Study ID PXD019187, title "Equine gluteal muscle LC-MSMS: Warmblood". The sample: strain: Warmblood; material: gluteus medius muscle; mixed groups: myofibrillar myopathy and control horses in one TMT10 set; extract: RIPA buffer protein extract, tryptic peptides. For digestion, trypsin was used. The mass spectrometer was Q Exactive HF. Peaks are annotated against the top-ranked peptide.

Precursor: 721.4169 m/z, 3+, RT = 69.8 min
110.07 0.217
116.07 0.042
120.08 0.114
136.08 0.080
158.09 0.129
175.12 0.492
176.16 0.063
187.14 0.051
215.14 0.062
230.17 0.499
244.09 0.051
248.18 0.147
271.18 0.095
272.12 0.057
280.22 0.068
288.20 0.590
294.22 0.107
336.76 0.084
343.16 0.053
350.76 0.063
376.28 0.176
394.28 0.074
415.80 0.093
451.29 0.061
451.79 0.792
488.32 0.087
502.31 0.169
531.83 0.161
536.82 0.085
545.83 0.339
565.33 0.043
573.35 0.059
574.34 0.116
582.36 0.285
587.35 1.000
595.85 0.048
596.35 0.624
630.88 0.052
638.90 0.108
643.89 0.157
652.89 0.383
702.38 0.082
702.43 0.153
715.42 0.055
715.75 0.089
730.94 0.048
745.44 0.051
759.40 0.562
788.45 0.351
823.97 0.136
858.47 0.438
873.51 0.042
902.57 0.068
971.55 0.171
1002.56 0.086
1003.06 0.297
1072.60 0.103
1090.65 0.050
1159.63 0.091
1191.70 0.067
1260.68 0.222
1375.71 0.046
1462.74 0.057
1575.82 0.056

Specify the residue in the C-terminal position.
R (arginine).

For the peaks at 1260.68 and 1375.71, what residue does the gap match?
The gap is 115.03, which matches aspartate (D), residue mass 115.03.

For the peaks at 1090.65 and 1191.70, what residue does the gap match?
The gap amounts to 101.05; the matching residue is threonine (T) at residue mass 101.05.

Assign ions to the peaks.
158.09  y1-17
175.12  y1
187.14  int TL-28
215.14  int TL
230.17  cleaved tag
244.09  int GDA
271.18  y2-17
272.12  int VGD
288.20  y2
294.22  b1(2+)
343.16  int VGDA
350.76  b2(2+)
394.28  b3(2+)
451.79  b4(2+)
502.31  b5(2+)
545.83  b6(2+)
587.35  y5
596.35  b7(2+)
643.89  b8-18(2+)
652.89  b8(2+)
702.38  y6
702.43  b9(2+)
715.42  prec-18(3+)
715.75  prec-18(3+) M+1
730.94  b10(2+)
759.40  y7
788.45  b11(2+)
823.97  b12(2+)
858.47  y8
873.51  b13(2+)
902.57  b4
971.55  y9
1072.60  y10
1090.65  b6
1159.63  y11
1191.70  b7
1260.68  y12
1375.71  y13
1462.74  y14
1575.82  y15

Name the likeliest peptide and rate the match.
[TMT6plex]-K[TMT6plex]LSDTSTLVGDAVELR (99%)

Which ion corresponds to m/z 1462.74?
The identity of the m/z 1462.74 peak is y14: the last 14 residues (SDTSTLVGDAVELR), charge 1+.

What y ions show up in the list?
y1, y2, y5, y6, y7, y8, y9, y10, y11, y12, y13, y14 and y15.